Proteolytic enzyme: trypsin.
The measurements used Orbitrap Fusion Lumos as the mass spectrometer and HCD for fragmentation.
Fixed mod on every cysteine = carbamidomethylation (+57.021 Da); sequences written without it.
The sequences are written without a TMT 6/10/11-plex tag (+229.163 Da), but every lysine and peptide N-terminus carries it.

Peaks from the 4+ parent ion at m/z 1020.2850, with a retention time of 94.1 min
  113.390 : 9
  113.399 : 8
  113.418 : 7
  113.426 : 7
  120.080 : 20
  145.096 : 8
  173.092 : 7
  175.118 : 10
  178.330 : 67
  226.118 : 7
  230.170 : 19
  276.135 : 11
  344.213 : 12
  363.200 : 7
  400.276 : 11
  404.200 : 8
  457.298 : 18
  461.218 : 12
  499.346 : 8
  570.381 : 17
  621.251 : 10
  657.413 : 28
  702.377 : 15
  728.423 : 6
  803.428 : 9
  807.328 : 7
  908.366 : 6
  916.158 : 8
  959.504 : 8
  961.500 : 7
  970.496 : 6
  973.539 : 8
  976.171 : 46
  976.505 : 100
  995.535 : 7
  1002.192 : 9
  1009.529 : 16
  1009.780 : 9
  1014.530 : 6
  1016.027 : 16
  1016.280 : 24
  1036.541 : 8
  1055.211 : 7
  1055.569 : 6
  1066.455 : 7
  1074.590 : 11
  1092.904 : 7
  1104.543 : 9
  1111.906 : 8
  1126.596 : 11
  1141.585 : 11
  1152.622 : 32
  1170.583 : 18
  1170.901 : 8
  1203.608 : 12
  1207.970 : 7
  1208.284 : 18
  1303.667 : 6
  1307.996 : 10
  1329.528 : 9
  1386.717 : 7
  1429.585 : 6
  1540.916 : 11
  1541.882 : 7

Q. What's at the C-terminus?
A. Arginine (R).

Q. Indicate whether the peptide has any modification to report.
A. No modifications to list.

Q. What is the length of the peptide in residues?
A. Number of residues: 31.

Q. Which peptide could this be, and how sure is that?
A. NIISPPWDFREFEVEKQTAEETGLTPLETSR
Assignment confidence: very strong

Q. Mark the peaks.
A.
- y1+, 175.118
- y3+, 363.200
- y6+, 702.377
- y7+, 803.428
- y9+, 973.539
- y10+, 1074.590
- y11+, 1203.608
- y16++, 995.535
- y23+++, 976.171
- y24+++, 1014.530
- b1+, 344.213
- b2+, 457.298
- b3+, 570.381
- b4+, 657.413
- b8+, 1152.622
- b19+++, 916.158
- b21+++, 1002.192
- y21-NH3++, 1303.667
- prec-NH3++++, 1016.027
- immonium F, 120.080
- whole tag, 230.170
- y23+++ isotope, 976.505
- prec-NH3++++ isotope, 1016.280

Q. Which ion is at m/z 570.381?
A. Peak m/z 570.381 -> b3+: the first 3 residues (NII), charge 1+.

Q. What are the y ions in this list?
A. y1, y3, y6, y7, y9, y10, y11, y16, y23 and y24.

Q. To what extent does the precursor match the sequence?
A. Taking 1020.2848 as the calculated m/z, the error equals +0.2 ppm.